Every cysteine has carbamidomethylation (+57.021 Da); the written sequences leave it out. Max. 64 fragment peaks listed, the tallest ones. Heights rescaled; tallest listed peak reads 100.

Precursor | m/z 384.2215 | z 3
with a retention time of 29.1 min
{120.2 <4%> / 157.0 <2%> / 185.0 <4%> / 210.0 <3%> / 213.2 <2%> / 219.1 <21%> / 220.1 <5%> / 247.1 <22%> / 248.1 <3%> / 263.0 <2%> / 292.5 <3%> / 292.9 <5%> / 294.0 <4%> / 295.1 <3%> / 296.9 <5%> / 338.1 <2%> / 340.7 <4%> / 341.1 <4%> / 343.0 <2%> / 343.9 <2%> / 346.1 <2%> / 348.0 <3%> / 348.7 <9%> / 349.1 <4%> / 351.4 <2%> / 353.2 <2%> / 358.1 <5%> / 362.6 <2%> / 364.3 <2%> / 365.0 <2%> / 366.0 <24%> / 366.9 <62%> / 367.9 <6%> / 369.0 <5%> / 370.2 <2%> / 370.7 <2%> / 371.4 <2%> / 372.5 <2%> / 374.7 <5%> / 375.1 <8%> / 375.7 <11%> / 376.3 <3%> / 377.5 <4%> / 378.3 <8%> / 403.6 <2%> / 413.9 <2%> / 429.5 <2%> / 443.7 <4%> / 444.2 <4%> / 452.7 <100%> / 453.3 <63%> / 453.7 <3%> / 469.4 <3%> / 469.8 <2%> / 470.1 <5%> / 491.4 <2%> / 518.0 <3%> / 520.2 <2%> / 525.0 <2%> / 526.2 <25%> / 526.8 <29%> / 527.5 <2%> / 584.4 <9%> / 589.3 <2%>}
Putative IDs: {"VFVDKATGVSK": "90%"}
Modified residues: none
Molecular formula: C52H87N13O16
Calculated mass: 1149.6394 Da
Error: +2.9 ppm
Backbone bonds with an ion: 3 of 10
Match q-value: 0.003
Residues whose order the peaks leave open: V3-A6, T7-K11
Peak annotations:
491.4	y(5)
452.7	y(9) 2+
526.2	y(10) 2+
247.1	b(2)
219.1	a(2)
378.3	p-H2O 3+
120.2	imm(F)

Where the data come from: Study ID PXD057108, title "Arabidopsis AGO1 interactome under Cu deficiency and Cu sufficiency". The sample under study is from Arabidopsis thaliana. The sample: strain: Col-0; material: seedlings; time: 12 days growth; extract: Strep-Tactin affinity purification of TST-AGO1 complexes. Protease: trypsin. Spectra were recorded on Orbitrap Fusion using CID fragmentation. Fragment tolerance: 0.5 m/z.